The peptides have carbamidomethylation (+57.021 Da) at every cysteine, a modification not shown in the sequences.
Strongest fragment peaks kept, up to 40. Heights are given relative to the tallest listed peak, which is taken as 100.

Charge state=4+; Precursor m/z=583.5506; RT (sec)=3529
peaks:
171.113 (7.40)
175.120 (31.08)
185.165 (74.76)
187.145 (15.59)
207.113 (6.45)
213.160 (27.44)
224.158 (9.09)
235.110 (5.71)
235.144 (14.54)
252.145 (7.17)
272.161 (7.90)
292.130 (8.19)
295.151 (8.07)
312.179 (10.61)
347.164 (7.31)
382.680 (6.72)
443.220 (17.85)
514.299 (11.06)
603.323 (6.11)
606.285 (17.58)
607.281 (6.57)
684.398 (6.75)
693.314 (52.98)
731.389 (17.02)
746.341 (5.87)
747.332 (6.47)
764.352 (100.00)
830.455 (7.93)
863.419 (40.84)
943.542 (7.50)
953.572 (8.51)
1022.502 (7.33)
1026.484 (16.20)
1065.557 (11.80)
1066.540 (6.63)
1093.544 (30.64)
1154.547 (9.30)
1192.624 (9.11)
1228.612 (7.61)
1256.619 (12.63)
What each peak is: 175.120 y1, 312.179 y2, 443.220 y3, 606.285 y4, 693.314 y5, 347.164 y5++, 764.352 y6, 382.680 y6++, 863.419 y7, 1026.484 y8, 1154.547 y10, 213.160 b2, 943.542 b8, 295.151 y2-NH3, 746.341 y6-H2O, 747.332 y6-NH3, 185.165 a2, 171.113 int(VA), 207.113 int(FS-CO), 235.110 int(FS), 292.130 int(FSG)
Possible sequences: {"IVLDRFAQFSGAYVASYMHR": "99%"}
PTMs: none; Molecular formula: C107H159N29O28S; Calculated mass: 2330.1630 Da; Error: +4.4 ppm; Bond coverage: 11 of 19; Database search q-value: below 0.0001; Measured neutral mass: 2330.173 Da; Stretches of unproven order: I1-V2, L3-Q8, F9-S10, G11-A12

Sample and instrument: Species sampled: Streptomyces peucetius subsp. caesius. The proteins underwent trypsin digestion. How were the spectra acquired? On Q Exactive HF, using HCD.